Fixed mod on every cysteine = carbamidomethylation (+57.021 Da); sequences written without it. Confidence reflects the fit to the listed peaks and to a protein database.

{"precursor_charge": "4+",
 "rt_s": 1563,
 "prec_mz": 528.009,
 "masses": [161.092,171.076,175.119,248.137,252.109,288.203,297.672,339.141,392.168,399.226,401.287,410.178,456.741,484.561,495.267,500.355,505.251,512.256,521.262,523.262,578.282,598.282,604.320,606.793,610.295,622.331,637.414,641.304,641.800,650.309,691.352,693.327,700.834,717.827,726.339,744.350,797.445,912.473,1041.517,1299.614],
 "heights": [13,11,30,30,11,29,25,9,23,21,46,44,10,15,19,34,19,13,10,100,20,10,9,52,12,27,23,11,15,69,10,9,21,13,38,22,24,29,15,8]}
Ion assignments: 175.119: y(1); 252.109: b(3); 288.203: y(2); 339.141: b(4); 392.168: b(5)-H2O; 399.226: y(6)²⁺; 401.287: y(3); 410.178: b(5); 456.741: y(7)²⁺; 495.267: a(6); 500.355: y(4); 505.251: b(6)-H2O; 512.256: y(8)-H2O²⁺; 521.262: y(8)²⁺; 523.262: b(6); 578.282: y(9)²⁺; 598.282: y(10)-NH3²⁺; 604.320: b(7)-H2O; 606.793: y(10)²⁺; 622.331: b(7); 637.414: y(5); 641.304: y(11)-H2O²⁺; 641.800: y(11)-NH3²⁺; 650.309: y(11)²⁺; 691.352: b(8)-H2O; 700.834: y(12)²⁺; 744.350: y(13)²⁺; 797.445: y(6); 912.473: y(7); 1041.517: y(8); 1299.614: y(11)
Possible identities: {"GGHSAIVSTSGNEDCHVILR": "almost certain, 99%"}
Theoretical neutral mass: 2108.0069 Da
Bonds covered: 17 of 19
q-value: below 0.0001

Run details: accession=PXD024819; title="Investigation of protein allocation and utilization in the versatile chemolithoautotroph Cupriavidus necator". This sample is of Cupriavidus necator H16 origin. Sample conditions: strain: H16 (DSM 428); genome: GCA_000009285.2; material: whole cells; setting: chemostat steady state; medium: minimal medium, ammonium limitation (fructose carbon source); dilution rate: 0.25 per hour. Proteins were digested with trypsin. Note that the data were acquired on Q Exactive HF with HCD fragmentation.